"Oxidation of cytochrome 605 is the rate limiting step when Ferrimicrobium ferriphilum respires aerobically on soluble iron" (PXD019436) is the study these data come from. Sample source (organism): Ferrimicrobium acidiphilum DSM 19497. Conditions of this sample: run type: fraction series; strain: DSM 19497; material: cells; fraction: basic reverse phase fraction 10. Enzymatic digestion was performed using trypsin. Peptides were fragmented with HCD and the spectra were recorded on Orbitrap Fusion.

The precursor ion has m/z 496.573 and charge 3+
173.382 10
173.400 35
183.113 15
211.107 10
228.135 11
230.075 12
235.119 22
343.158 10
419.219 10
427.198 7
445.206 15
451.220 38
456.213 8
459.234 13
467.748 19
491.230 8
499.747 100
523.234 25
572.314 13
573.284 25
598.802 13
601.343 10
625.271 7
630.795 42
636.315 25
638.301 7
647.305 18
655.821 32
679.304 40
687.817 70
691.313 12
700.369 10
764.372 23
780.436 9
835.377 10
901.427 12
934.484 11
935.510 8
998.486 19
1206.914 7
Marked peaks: 211.107 is b2-NH3, 228.135 is b2, 235.119 is internal PH, 343.158 is b3, 419.219 is y8-CH4SO++, 451.220 is y8++, 459.234 is y5-CH4SO, 467.748 is y9-CH4SO++, 491.230 is y9-NH3++, 499.747 is y9++, 523.234 is y5, 572.314 is y6-CH4SO, 573.284 is y10++, 630.795 is y11++, 636.315 is y6, 655.821 is y12-CH4SO++, 679.304 is y12-NH3++, 687.817 is y12++, 764.372 is y7, 835.377 is b7-NH3, 901.427 is y8, 934.484 is y9-CH4SO, 998.486 is y9
Peptide call: LNDFPHQLSGGM(ox)R - very high
PTMs: oxidation on M12
Formula: C63H98N20O20S
Theoretical neutral mass: 1486.6987 Da
Bonds covered: 8 of 12
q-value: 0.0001
Species: Ferrimicrobium acidiphilum